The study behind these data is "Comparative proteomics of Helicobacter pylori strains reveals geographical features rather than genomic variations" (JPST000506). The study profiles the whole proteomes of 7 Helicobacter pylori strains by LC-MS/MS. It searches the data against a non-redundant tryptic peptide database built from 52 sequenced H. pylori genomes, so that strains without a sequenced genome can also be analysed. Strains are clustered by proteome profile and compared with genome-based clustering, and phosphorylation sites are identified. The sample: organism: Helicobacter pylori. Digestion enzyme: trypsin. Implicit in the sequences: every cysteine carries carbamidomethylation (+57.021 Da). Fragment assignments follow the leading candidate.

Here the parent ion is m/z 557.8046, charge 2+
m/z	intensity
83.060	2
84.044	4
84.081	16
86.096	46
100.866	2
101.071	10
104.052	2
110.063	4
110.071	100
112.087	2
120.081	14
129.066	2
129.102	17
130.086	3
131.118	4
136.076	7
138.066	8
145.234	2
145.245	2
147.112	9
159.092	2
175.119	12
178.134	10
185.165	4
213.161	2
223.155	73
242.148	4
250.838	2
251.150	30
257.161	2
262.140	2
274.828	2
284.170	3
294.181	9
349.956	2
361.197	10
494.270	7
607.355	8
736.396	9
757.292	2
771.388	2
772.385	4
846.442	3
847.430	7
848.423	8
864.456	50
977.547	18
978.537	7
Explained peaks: y1 +R (175.119) | y4 +GYV (494.270) | y5 +L (607.355) | y6 +E (736.396) | y7 +Q (864.456) | y8 +I (977.547) | b2 +HI (251.150) | y2-NH3 (257.161) | y7-H2O (846.442) | y7-NH3 (847.430) | b3-H2O (361.197) | a2 (223.155) | internal IQ (242.148) | imm E-H2O (84.044) | imm L/I (86.096) | imm Q (101.071) | imm H (110.071) | imm R-NH3 (112.087) | imm Y (136.076)
Best match: HIQELGYVR - confident
Chemical formula: C50H79N15O14 | Calculated monoisotopic mass: 1113.5931 Da | Backbone bonds with an ion: 6 of 8 | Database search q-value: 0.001 | Measured neutral mass: 1113.595 Da | Order taken from the database: G6-V8